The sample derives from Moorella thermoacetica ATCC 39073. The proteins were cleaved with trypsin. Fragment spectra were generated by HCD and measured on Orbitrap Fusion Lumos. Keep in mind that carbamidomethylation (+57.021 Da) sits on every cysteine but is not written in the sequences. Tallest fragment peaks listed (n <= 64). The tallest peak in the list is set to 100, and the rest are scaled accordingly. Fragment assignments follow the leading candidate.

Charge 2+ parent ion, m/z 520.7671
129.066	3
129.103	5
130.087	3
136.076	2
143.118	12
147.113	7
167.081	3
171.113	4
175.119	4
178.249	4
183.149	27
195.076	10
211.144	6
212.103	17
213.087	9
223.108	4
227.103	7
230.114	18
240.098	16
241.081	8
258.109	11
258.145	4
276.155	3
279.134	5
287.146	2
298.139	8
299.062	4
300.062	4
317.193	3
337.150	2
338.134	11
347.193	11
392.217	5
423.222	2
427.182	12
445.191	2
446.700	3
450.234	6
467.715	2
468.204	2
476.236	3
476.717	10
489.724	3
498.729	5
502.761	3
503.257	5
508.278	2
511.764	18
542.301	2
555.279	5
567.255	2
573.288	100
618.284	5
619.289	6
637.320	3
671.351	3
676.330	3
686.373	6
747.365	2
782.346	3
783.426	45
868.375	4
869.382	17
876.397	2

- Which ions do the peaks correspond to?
  y1 147.11 | y2 276.16 | y3 347.19 | y4 476.24 | y5 573.29 | y5 2+ 287.15 | y6 686.37 | y7 783.43 | y7 2+ 392.22 | b2 258.11 | y1-H2O 129.10 | y1-NH3 130.09 | y2-H2O 258.15 | y5-H2O 555.28 | b2-H2O 240.10 | b2-NH3 241.08 | b3-H2O 337.15 | b3-NH3 338.13 | b4-H2O 450.23 | b6-H2O 676.33 | b7-H2O 747.37 | a2 230.11 | precursor-H2O 2+ 511.76 | internal PI-CO 183.15 | internal PI 211.14 | internal EP 227.10 | internal PEA 298.14 | internal PEAE 427.18 | internal PIPEA 508.28 | internal PIPEAE 637.32

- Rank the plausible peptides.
  QEPIPEAEK
P(correct): 99%
Likely co-fragmented peptide: AVSYDADAAR (2+), giving b2 171.11 | y1 175.12 | y3 317.19 | y5 503.26 | y6 618.28 | y8 868.38